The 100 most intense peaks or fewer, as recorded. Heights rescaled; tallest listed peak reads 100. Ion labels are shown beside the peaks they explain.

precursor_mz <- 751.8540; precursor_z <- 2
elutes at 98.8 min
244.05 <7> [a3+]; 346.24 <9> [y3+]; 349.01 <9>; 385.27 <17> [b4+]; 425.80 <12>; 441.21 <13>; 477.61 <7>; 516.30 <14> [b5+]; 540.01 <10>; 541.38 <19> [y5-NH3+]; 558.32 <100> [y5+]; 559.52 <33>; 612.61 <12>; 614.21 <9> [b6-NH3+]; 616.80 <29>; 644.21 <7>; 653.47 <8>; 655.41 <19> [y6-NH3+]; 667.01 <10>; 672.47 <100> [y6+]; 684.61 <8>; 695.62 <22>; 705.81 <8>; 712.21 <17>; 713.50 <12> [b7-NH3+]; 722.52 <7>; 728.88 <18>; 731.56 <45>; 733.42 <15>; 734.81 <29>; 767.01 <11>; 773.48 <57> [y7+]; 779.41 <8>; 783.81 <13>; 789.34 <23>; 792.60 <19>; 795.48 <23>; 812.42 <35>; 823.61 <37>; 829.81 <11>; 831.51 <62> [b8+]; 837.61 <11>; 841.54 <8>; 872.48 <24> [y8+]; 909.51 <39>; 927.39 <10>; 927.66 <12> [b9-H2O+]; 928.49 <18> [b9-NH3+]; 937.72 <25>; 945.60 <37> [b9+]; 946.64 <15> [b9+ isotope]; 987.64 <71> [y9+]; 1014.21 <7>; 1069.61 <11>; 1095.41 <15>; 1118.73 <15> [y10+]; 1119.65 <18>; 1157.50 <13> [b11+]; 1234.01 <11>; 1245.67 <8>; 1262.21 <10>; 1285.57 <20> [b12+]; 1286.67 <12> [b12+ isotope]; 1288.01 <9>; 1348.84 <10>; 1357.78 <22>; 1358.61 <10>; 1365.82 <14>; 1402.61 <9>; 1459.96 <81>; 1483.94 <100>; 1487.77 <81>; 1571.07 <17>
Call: N[+0.9840]GVIMDVTNPDQAK
Chance of being right: 0.90
Modified residues: deamidation on N1
Calculated monoisotopic mass: 1501.7083 Da
Mass error: -9.9 ppm
Share of listed intensity explained: 39%
Bond coverage: 8 of 13
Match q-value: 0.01
Protein match: Pyridoxal 5'-phosphate synthase subunit PdxS (pdxS, A0A975GHM7)
Position in protein: 16-29
Residues whose order the peaks leave open: N1-I4, P10-D11, A13-K14

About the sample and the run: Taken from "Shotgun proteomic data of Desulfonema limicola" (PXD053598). The sample was obtained from Desulfonema limicola str. Jadebusen. Proteogenomic study of substrate-dependent catabolic and regulatory networks in the sulfate-reducing family Desulfobacteraceae. This dataset covers shotgun proteomes (soluble fraction) of Desulfonema limicola grown anaerobically with different organic substrates, here butyrate and a fatty acid mix, in biological replicates. Experimental condition: strain: Jadebusen; material: cells; extract: whole-cell urea/thiourea lysate, tryptic in-solution digest (shotgun). Peptides were generated by digestion with trypsin. Spectra from Bruker Daltonics amaZon series. The fragment scans are low resolution (about ±0.5 m/z).